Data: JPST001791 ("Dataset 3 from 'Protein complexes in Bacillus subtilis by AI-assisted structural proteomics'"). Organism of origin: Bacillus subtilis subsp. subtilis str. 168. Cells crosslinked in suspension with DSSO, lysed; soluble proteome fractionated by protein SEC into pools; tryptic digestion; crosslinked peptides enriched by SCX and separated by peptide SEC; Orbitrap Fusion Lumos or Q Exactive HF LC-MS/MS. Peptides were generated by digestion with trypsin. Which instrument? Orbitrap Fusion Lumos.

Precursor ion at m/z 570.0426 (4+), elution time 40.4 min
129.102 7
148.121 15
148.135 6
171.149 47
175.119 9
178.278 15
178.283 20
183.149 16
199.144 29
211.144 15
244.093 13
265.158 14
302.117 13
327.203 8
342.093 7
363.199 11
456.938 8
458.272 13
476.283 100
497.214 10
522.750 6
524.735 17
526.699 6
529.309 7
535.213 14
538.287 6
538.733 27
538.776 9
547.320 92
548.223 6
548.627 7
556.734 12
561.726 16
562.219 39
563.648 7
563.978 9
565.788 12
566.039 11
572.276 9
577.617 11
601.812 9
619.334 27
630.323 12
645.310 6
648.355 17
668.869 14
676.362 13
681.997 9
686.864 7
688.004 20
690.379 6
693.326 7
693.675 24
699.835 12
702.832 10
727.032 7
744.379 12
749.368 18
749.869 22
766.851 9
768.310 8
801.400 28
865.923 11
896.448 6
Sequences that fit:
1. VVQDGNEHPIIGLDNEALSTR - 0.99
Modifications: none | Monoisotopic mass: 2276.1397 Da | Intensity explained: 51% | Bond coverage: 11 of 20 | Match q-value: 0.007 | Source protein: NAD kinase 2 (nadK2, O34934) | Protein positions: 214-234 | Precursor neutral mass: 2276.141 Da | Residues whose order the peaks leave open: D4-I11, S19-T20
Peaks accounted for:
129.102 7 ?
148.121 15 ?
148.135 6 ?
171.149 47 a2+
175.119 9 y1+
178.278 15 ?
178.283 20 ?
183.149 16 internal PI-CO
199.144 29 b2+
211.144 15 internal PI
244.093 13 internal QD
265.158 14 y5-H2O++
302.117 13 ?
327.203 8 b3+
342.093 7 ?
363.199 11 y3+
456.938 8 ?
458.272 13 y4-H2O+
476.283 100 y4+
497.214 10 ?
522.750 6 ?
524.735 17 ?
526.699 6 ?
529.309 7 y5-H2O+
535.213 14 ?
538.287 6 ?
538.733 27 ?
538.776 9 ?
547.320 92 y5+
548.223 6 ?
548.627 7 ?
556.734 12 ?
561.726 16 ?
562.219 39 ?
563.648 7 ?
563.978 9 ?
565.788 12 prec-NH3++++
566.039 11 prec-NH3++++ M+1
572.276 9 ?
577.617 11 ?
601.812 9 b11++
619.334 27 ?
630.323 12 b12++
645.310 6 ?
648.355 17 ?
668.869 14 ?
676.362 13 y6+
681.997 9 ?
686.864 7 b13++
688.004 20 ?
690.379 6 ?
693.326 7 ?
693.675 24 y19+++
699.835 12 ?
702.832 10 ?
727.032 7 ?
744.379 12 b14++
749.368 18 ?
749.869 22 ?
766.851 9 ?
768.310 8 ?
801.400 28 b15++
865.923 11 b16++
896.448 6 ?